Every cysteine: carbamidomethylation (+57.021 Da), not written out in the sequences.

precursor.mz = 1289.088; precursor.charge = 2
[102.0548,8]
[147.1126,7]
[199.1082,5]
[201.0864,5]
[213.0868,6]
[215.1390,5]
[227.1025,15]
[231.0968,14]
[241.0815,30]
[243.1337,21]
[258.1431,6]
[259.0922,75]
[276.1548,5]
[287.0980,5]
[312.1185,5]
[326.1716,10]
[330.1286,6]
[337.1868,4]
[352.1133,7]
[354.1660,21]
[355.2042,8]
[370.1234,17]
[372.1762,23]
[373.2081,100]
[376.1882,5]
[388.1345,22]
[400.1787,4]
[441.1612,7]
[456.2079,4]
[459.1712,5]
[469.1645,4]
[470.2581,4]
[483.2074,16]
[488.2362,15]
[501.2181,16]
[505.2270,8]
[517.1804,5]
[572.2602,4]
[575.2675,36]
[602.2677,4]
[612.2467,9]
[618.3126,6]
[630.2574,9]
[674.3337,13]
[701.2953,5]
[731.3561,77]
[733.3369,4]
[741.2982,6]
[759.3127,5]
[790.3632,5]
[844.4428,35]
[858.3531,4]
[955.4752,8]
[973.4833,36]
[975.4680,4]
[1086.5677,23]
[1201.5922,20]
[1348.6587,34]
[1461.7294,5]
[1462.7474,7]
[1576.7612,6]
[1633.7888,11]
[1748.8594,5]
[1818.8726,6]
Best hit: EEIEEEANGDIFDIEIGVSDPEK, 99%
PTMs: none
Formula: C110H169N25O46
Cleavages seen: 19 of 22
Order not fixed by the main ion series: A7-N8, D10-I11
Assignments: y3 at 373.21, y7 at 731.36, b2 at 259.09, y5 at 575.27, y9 at 973.48, y8 at 844.44, y12 at 1348.66, b2-H2O at 241.08, y10 at 1086.57, b3 at 372.18, int(EEE) at 388.13, b3-H2O at 354.17, int(EI) at 243.13, y11 at 1201.59, int(EEE-H2O) at 370.12, b4-H2O at 483.21, b4 at 501.22, y4 at 488.24, int(PE) at 227.10, a2 at 231.10, y6 at 674.33, y15 at 1633.79, b5-H2O at 612.25, b5 at 630.26, int(FDIE) at 505.23, y9-H2O at 955.48, a1 at 102.05, y1 at 147.11, int(EEA) at 330.13, b6-H2O at 741.30, int(DP) at 213.09, y2-H2O at 258.14, y14 at 1576.76, y17 at 1818.87, int(PE-CO) at 199.11, int(EA) at 201.09, int(EI-CO) at 215.14, int(DIF) at 376.19, int(NGD) at 287.10, int(EEA-H2O) at 312.12, int(EEEA) at 459.17, y2 at 276.15, a5 at 602.27

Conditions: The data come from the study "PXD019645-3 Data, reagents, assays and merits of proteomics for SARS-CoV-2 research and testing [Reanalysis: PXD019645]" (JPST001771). Sample details: material: cells. The digestion used trypsin. Tandem mass spectra were obtained on Orbitrap Fusion Lumos.